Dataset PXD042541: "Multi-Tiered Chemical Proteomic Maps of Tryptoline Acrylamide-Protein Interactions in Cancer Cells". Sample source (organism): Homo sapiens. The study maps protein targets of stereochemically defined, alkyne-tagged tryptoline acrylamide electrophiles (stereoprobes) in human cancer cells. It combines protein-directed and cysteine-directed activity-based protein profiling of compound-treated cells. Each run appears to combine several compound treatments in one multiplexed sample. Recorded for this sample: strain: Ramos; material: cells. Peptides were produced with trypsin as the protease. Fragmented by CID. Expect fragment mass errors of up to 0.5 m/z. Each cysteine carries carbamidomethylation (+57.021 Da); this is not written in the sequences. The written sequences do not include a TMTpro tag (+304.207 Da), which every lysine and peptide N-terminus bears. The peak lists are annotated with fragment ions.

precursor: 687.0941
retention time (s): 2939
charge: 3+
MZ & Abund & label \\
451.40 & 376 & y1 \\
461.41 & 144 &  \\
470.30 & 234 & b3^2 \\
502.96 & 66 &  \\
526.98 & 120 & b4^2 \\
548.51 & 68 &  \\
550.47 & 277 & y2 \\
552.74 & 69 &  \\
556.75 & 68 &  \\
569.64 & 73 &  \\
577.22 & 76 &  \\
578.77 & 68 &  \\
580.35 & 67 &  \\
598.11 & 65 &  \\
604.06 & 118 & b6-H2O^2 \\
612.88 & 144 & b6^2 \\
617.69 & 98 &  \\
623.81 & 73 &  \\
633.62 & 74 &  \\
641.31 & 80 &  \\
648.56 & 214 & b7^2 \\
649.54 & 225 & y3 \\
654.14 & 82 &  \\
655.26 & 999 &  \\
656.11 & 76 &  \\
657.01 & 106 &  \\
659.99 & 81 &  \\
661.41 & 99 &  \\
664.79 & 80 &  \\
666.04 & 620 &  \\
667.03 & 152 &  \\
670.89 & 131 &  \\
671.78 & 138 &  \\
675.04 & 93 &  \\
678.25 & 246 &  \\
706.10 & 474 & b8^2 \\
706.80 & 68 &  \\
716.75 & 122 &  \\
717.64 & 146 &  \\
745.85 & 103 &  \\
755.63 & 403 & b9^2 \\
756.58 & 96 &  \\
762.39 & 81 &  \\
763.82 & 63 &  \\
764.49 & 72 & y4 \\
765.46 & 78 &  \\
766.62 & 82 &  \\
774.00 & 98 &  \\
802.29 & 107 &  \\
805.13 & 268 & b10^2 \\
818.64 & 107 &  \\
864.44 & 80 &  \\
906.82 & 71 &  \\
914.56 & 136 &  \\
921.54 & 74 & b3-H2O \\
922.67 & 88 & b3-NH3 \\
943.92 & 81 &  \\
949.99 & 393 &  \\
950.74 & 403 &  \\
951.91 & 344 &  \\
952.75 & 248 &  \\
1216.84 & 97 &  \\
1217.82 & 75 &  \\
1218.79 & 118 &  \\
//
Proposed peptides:
1) SKDLTAADVVK - 0.99
Modified residues: only the fixed ones; Monoisotopic mass: 2058.2506 Da; Precursor error: +4.8 ppm; Intensity explained: 30%; Bond coverage: 7 of 10; Order not fixed by the main ion series: S1-D3, T5-A6